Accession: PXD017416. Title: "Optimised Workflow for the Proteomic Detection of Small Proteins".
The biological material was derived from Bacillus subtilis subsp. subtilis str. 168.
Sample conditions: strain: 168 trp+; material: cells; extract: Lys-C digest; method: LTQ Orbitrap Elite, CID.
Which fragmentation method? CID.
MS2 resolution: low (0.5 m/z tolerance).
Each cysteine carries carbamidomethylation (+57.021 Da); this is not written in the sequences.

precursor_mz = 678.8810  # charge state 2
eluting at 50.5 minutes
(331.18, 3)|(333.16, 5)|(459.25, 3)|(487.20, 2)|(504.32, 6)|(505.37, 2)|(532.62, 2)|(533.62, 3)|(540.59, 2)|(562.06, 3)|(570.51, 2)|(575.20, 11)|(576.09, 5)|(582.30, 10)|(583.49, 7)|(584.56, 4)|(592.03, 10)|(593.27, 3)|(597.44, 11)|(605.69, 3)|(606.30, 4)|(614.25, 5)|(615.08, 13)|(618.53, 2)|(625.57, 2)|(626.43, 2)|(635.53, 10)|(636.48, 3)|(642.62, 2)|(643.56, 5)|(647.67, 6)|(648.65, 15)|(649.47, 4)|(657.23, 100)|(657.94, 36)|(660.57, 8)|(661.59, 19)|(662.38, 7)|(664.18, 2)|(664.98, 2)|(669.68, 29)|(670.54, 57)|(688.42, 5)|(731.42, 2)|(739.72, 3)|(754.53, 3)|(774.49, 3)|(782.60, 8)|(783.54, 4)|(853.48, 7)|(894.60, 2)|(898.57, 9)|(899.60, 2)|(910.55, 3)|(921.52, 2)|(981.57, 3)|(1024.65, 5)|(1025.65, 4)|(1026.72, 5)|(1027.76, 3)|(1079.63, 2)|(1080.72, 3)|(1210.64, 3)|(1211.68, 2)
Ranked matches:
1) [Carbamyl]-MRKPIIAGNWK, probability 70%
Neutral mass: 1355.747 Da
Peak assignments: 333.16 y2; 504.32 y4; 575.20 y5; 688.42 y6; 898.57 y8; 1026.72 y9; 592.03 y10++; 331.18 b2; 459.25 b3; 782.60 b6; 853.48 b7; 910.55 b8; 1024.65 b9; 1210.64 b10; 487.20 y4-NH3; 754.53 a6; 505.37 y4 isotope; 576.09 y5 isotope; 899.60 y8 isotope; 1027.76 y9 isotope; 1211.68 b10 isotope